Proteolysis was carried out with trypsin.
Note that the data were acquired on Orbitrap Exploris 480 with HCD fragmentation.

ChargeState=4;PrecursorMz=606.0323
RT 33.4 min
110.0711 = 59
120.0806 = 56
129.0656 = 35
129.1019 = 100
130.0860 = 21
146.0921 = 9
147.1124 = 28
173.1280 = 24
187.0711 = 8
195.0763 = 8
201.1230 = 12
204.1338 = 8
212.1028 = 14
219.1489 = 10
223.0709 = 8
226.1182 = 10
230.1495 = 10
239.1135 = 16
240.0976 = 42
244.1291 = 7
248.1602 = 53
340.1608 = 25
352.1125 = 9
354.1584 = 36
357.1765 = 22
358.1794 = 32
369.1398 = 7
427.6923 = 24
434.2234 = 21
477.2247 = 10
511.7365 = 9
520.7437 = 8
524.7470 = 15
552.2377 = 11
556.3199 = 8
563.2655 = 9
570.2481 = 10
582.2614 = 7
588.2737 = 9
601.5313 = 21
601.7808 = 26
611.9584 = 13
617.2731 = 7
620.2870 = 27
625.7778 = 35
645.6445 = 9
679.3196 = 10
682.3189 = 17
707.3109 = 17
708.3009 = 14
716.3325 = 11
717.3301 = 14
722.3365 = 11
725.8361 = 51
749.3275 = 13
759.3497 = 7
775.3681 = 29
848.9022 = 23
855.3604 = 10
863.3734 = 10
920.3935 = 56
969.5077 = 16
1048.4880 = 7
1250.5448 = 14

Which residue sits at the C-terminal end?
It is lysine (K).

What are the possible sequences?
QQETTHFVSLSDKGNEGEGETK (prob. 99%)

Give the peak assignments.
110.0711 Imm-H | 120.0806 Imm-F | 129.1019 y1-H2O | 130.0860 y1-NH3 | 147.1124 y1 | 173.1280 SL-CO internal | 187.0711 EG internal | 201.1230 SL internal | 230.1495 y2-H2O | 239.1135 b2-H2O | 240.0976 b2-NH3 | 244.1291 DK internal | 248.1602 y2 | 340.1608 TTH internal | 354.1584 b6-H2O^2 | 369.1398 b3-NH3 | 427.6923 b7-H2O^2 | 434.2234 y4 | 477.2247 b8-H2O^2 | 520.7437 b9-H2O^2 | 524.7470 y10^2 | 563.2655 y5 | 570.2481 b5-H2O | 582.2614 y11^2 | 601.5313 prec-H2O^4 | 601.7808 prec-NH3^4 | 611.9584 y17^3 | 620.2870 y6 | 625.7778 y12^2 | 645.6445 y18^3 | 679.3196 y19^3 | 682.3189 y13^2 | 707.3109 b6-H2O | 722.3365 y20^3 | 725.8361 y14^2 | 749.3275 y7 | 775.3681 y15^2 | 848.9022 y16^2 | 855.3604 b7-NH3 | 863.3734 y8 | 920.3935 y9 | 1048.4880 y10 | 1250.5448 y12

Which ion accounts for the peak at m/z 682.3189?
The ion at m/z 682.3189 is y13^2, corresponding to the last 13 residues (LSDKGNEGEGETK), charge 2+.

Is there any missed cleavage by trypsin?
The count is 1, after K13.

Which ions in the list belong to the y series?
y1, y2, y4, y5, y6, y7, y8, y9, y10, y11, y12, y13, y14, y15, y16, y17, y18, y19 and y20.